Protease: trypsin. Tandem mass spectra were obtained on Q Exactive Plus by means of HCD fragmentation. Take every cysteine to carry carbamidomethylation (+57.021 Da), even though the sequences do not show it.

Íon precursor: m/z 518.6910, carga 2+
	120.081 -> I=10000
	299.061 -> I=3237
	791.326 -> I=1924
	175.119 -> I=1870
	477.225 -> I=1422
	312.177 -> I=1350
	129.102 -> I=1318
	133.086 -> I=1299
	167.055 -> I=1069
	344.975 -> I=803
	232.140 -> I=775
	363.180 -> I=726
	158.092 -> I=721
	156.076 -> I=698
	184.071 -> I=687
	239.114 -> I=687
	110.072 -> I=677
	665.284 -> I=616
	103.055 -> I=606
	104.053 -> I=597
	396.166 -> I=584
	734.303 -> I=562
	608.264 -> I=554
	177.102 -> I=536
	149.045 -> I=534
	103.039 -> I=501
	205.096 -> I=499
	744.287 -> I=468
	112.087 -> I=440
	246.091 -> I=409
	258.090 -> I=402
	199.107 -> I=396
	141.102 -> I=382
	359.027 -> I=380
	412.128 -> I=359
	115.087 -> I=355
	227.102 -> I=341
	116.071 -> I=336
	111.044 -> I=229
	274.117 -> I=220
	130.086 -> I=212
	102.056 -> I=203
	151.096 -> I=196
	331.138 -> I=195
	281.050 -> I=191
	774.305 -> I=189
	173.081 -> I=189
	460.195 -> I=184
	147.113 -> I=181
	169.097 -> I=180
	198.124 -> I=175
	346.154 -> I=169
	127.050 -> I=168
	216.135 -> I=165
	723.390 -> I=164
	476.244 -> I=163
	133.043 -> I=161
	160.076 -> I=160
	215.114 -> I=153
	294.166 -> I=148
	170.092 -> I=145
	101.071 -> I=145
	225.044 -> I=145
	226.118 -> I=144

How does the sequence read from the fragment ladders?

Taking the precursor at m/z 518.6910 with its charge of 2+, we get a neutral mass of 1035.367 Da.

y ladder (C-terminus first), start = water + proton (19.018):
y1 175.119: +156.101 = R
y2 232.140: +57.021 = G
y3 363.180: +131.040 = M
y4 477.225: +114.045 = N
y5 608.264: +131.039 = M
y6 665.284: +57.020 = G
Delta (MH+ - last y): 371.09 = a stretch of undetermined residues

Putting the steps together: [371.09]GMNMGR. This is not a full sequence.

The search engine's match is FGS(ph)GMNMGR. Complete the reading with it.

371.09: FGS(ph), 371.088 by calculation
Its calculated mass is 1035.367 Da, and the precursor gives 1035.367.

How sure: high, 99%
Peak annotations: y1 = 175.119, y2 = 232.140, y3 = 363.180, y4 = 477.225, y4^2+ = 239.114, y5 = 608.264, y6 = 665.284, b2 = 205.096, y1-NH3 = 158.092, y2-NH3 = 215.114, y3-NH3 = 346.154, y4-NH3 = 460.195, y7-H3PO4 = 734.303, y8-H3PO4 = 791.326, y8-H3PO4^2+ = 396.166, b3-H3PO4 = 274.117, b4-H3PO4 = 331.138, a2 = 177.102, int. MN = 246.091, M immonium = 104.053, R-NH3 immonium = 112.087, F immonium = 120.081